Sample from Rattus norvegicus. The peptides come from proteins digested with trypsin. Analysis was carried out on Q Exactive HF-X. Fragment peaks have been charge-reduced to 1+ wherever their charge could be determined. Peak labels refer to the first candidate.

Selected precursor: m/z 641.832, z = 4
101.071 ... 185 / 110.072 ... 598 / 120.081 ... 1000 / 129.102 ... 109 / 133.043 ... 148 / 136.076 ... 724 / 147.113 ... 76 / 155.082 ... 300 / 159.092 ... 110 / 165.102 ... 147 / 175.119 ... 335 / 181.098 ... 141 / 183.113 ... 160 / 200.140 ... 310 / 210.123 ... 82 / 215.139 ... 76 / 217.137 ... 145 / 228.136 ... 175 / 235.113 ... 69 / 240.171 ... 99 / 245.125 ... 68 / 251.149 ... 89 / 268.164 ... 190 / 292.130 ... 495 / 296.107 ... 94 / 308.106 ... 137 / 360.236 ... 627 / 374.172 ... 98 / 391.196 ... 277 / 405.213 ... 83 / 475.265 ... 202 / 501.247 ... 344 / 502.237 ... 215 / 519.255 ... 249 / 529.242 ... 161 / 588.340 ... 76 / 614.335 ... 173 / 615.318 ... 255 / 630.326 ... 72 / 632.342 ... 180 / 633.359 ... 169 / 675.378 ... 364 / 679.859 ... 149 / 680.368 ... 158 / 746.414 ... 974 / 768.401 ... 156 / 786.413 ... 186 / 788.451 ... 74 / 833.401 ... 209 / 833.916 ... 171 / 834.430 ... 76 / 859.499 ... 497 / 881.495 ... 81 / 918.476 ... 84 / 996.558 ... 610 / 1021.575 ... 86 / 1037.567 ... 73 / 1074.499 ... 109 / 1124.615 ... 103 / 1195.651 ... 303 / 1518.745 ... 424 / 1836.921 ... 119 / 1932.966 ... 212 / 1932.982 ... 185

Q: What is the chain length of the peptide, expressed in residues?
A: It contains 22 residues.

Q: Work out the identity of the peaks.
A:
  175.119 y1 +R
  360.236 y3 +GK
  475.265 y4 +D
  159.092 y4 3+
  588.340 y5 +I
  675.378 y6 +S
  746.414 y7 +A
  859.499 y8 +I
  996.558 y9 +H
  1124.615 y10 +Q
  1195.651 y11 +A
  679.859 y12 2+ +Y
  1518.745 y13 +C(+57.02)
  833.401 y14 2+ +F
  918.476 y16 2+ +GL
  1932.982 y17 +P
  228.136 b2 +QV
  391.196 b3 +Y
  519.255 b4 +Q
  632.342 b5 +L
  786.413 b7 +PG
  210.123 b2-H2O
  374.172 b3-NH3
  501.247 b4-H2O
  502.237 b4-NH3
  614.335 b5-H2O
  615.318 b5-NH3
  768.401 b7-H2O
  881.495 b8-H2O
  101.071 a1
  200.140 a2
  155.082 int(PG)
  251.149 int(HI)
  268.164 int(LPG)
  292.130 int(YQ)
  308.106 int(FC(+57.02))
  405.213 int(YQL)
  110.072 H immonium
  120.081 F immonium
  133.043 C(cam) immonium
  136.076 Y immonium

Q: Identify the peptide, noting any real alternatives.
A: QVYQLPGLFC(+57.02)YAQHIASIDGKR
Assignment confidence: 0.99

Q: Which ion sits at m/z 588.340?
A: Peak at m/z 588.340, assigned y5: the last 5 residues (IDGKR), charge 1+.

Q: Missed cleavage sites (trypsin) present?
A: No cut occurred after K21, so the count is 1.

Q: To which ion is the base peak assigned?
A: m/z 120.081 is assigned as F immonium, that is, the immonium ion of phenylalanine.